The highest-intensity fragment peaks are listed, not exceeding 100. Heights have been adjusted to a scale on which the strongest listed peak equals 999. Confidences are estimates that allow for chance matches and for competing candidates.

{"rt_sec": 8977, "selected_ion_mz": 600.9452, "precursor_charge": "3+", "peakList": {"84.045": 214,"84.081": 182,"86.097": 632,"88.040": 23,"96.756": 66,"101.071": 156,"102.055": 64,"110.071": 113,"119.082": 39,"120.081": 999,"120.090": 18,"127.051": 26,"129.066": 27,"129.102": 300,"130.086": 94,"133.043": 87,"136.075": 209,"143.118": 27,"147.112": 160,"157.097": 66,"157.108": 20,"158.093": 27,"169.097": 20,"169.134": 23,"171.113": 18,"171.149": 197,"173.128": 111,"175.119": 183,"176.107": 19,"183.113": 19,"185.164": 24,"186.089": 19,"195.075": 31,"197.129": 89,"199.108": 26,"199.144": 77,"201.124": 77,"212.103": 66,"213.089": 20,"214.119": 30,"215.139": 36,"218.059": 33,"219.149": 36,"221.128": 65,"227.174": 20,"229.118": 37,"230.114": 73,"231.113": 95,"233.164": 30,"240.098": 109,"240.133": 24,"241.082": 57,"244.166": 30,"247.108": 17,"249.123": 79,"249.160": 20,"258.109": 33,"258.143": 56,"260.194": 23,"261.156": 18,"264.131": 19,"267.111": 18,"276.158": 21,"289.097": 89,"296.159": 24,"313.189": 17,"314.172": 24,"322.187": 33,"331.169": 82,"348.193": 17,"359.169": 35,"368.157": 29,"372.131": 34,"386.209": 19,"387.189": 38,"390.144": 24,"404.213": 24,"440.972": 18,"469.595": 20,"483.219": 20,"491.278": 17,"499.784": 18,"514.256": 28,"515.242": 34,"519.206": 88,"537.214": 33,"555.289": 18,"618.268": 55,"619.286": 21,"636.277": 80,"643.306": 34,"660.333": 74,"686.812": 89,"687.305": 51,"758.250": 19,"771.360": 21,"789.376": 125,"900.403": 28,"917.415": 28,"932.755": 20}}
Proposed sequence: C[+57.0215]GATFVFTQEQQQEK
P(correct): 99%
Lower-ranked matches: none
Modifications: carbamidomethylation on C1 | Elemental formula: C77H117N21O27S | Explained intensity: 48% | Bonds covered: 11 of 14 | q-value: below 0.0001 | Protein match: Ubiquitin-like domain-containing protein (TRIADDRAFT_35406, B3RJY2) | Observed mass: 1799.814 Da | Order not shown by the fragments: C1-G2, F7-T8
Fragment matches:
147.112	y1 +K
276.158	y2 +E
404.213	y3 +Q
660.333	y5 +QQ
789.376	y6 +E
917.415	y7 +Q
218.059	b2 +C[+57.0215]G
289.097	b3 +A
390.144	b4 +T
537.214	b5 +F
636.277	b6 +V
129.102	y1-H2O
130.086	y1-NH3
258.143	y2-H2O
386.209	y3-H2O
387.189	y3-NH3
514.256	y4-H2O
515.242	y4-NH3
643.306	y5-NH3
771.360	y6-H2O
900.403	y7-NH3
372.131	b4-H2O
519.206	b5-H2O
618.268	b6-H2O
133.043	a1
212.103	int GAT-H2O
230.114	int GAT
348.193	int TFV
84.045	imm. E-H2O
84.081	imm. K-NH3
101.071	imm. Q
102.055	imm. E
120.081	imm. F

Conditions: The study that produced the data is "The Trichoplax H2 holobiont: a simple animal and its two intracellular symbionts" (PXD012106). Sample organism: Trichoplax sp. H2. Sample details: material: whole animals. Enzyme used for proteolysis: trypsin. How were the spectra acquired? On Q Exactive, using HCD.